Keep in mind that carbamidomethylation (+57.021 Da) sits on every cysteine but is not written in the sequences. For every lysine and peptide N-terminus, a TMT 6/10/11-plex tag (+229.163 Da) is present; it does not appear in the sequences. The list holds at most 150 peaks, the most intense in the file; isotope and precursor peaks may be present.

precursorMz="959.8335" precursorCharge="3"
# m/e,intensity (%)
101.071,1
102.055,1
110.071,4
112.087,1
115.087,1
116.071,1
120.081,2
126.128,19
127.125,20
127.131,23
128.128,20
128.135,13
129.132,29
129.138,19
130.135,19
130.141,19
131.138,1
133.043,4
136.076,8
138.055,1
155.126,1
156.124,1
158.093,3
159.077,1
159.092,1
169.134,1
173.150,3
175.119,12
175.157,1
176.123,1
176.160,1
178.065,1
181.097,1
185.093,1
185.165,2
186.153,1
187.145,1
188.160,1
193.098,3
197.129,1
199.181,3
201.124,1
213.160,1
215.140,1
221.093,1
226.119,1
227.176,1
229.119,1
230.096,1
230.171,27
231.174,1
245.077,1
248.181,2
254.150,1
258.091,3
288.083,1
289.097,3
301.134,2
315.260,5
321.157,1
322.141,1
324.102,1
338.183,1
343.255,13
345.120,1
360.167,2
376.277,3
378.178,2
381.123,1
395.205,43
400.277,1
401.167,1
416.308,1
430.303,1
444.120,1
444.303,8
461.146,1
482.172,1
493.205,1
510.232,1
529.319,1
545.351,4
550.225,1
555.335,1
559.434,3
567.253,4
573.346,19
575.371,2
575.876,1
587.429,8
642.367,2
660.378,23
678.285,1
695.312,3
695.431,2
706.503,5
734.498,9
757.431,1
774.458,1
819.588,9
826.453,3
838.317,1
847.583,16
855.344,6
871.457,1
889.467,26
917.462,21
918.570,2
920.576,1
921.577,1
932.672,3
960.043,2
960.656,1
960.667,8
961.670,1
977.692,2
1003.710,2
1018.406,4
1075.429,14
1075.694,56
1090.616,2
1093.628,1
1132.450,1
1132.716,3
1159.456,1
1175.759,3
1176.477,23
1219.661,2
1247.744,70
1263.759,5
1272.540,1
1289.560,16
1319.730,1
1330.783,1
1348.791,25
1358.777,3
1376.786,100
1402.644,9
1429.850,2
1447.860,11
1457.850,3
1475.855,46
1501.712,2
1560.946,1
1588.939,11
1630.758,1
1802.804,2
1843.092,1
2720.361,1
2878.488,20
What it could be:
* KFLLDGDEVIITGYCQGDGYR: secure
Mods: only the fixed ones
Chemical formula: C123[13C]8H203N29[15N]2O39S
Precursor error: +0.1 ppm
Share of listed intensity explained: 77%
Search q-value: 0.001
Measured neutral mass: 2876.479 Da
Marked peaks: y1 (175.119) | y2 (338.183) | y3 (395.205) | y4 (510.232) | y5 (567.253) | y6 (695.312) | y7 (855.344) | y8 (1018.406) | y9 (1075.429) | y10 (1176.477) | y11 (1289.560) | y12 (1402.644) | y13 (1501.712) | y14 (1630.758) | y16 (1802.804) | b1 (587.429) | b2 (734.498) | b3 (847.583) | b5 (1075.694) | b6 (1132.716) | b7 (1247.744) | b8 (1376.786) | b9 (1475.855) | b10 (1588.939) | y1-NH3 (158.093) | y2-NH3 (321.157) | y3-NH3 (378.178) | y4-NH3 (493.205) | y5-NH3 (550.225) | y6-NH3 (678.285) | y7-NH3 (838.317) | y10-NH3 (1159.456) | y11-NH3 (1272.540) | b8-H2O (1358.777) | b9-H2O (1457.850) | a1 (559.434) | a2 (706.503) | a3 (819.588) | a8 (1348.791) | a9 (1447.860) | a10 (1560.946) | int. TG (159.077) | int. VI-CO (185.165) | int. IT-CO (187.145) | int. GY-CO (193.098) | int. IT-H2O (197.129) | int. LL-CO (199.181) | int. LD-CO (201.124) | int. VI (213.160) | int. IT (215.140) | int. GY (221.093) | int. LL (227.176) | int. LD (229.119) | int. DE (245.077) | int. DGD (288.083) | int. CQ (289.097) | int. TGY (322.141) | int. YC (324.102) | int. GYC (381.123) | int. LDGD (401.167) | int. CQGD (461.146) | int. TGYC (482.172) | imm. Q (101.071) | imm. E (102.055) | imm. R-NH3 (112.087) | imm. F (120.081) | imm. C(cam) (133.043) | imm. Y (136.076) | cleaved tag (230.171) | tag reporter (126.128) | tag reporter (127.125) | tag reporter (127.131) | tag reporter (128.128) | tag reporter (128.135) | tag reporter (129.132) | tag reporter (129.138) | tag reporter (130.135) | tag reporter (130.141) | tag reporter (131.138) | y1 iso1 (176.123) | cleaved tag iso1 (231.174)

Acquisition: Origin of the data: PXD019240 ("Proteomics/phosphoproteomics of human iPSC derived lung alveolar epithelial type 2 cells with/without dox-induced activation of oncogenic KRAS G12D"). The sample derives from Homo sapiens. Experimental condition: strain: iPSC line with NKX2-1 GFP and SFTPC tdTomato reporters; material: iPSC-derived alveolar epithelial type 2 cells; genotype: doxycycline-inducible KRAS G12D in AAVS1; extract: whole proteome; tmt mix: doxycycline vs vehicle. Proteins were proteolysed with trypsin. Note that the instrument was Q Exactive HF-X. Processing: isotope clusters collapsed and converted to charge 1; other peaks left as measured.